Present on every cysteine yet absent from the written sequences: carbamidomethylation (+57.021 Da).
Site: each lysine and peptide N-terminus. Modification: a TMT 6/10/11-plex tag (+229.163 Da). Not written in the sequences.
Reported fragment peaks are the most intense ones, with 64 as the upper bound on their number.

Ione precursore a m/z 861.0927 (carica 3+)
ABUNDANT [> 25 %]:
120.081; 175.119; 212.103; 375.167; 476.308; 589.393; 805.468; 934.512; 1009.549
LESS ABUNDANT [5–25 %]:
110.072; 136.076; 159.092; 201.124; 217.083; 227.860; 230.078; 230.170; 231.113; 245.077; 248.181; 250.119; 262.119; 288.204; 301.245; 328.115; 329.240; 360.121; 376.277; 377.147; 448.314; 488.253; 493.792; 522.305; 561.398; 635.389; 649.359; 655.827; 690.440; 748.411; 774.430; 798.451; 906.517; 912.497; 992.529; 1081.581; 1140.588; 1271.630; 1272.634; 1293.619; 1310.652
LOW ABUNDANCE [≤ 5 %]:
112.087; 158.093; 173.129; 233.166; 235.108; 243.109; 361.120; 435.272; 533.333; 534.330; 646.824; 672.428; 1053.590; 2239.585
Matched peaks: y1 at 175.119 | y2 at 288.204 | y3 at 435.272 | y4 at 522.305 | y5 at 635.389 | y6 at 798.451 | y7 at 912.497 | y8 at 1009.549 | y9 at 1140.588 | y10 at 1271.630 | b1 at 329.240 | b2 at 476.308 | b3 at 589.393 | b4 at 690.440 | b5 at 805.468 | b6 at 934.512 | b7 at 1081.581 | b9 at 1310.652 | y1-17 at 158.093 | y8-17 at 992.529 | b4-18 at 672.428 | b9-17 at 1293.619 | a1 at 301.245 | a2 at 448.314 | a3 at 561.398 | a6 at 906.517 | a7 at 1053.590 | int(LS-28) at 173.129 | int(LS) at 201.124 | int(PN) at 212.103 | int(TD) at 217.083 | int(ND) at 230.078 | int(SF) at 235.108 | int(DE) at 245.077 | int(FN) at 262.119 | int(NDM) at 361.120 | int(PNY) at 375.167 | int(FND) at 377.147 | int(PNYL) at 488.253 | imm. R-17 at 112.087 | imm. F at 120.081 | imm. Y at 136.076 | whole tag at 230.170 | y10+i at 1272.634
Putative peptide: VFITDEFNDMMPNYLSFIR
Estimated probability: 0.99
Modified residues: only the fixed ones
Calculated monoisotopic mass: 2580.2596 Da
Precursor error: -1.3 ppm
Share of listed intensity explained: 86%
Bond coverage: 17 of 18
Protein match: Heat shock protein 83 (Gp93, Q9VAY2)
Species: Drosophila melanogaster
Precursor neutral mass: 2580.256 Da

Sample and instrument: Source species: Drosophila melanogaster. The sample: extract: iPOND streptavidin pull-down of EdU-labelled nascent chromatin; multiplexed conditions: EdU pulse and thymidine chase replicates. The proteins underwent trypsin digestion. How were the ions fragmented? By HCD.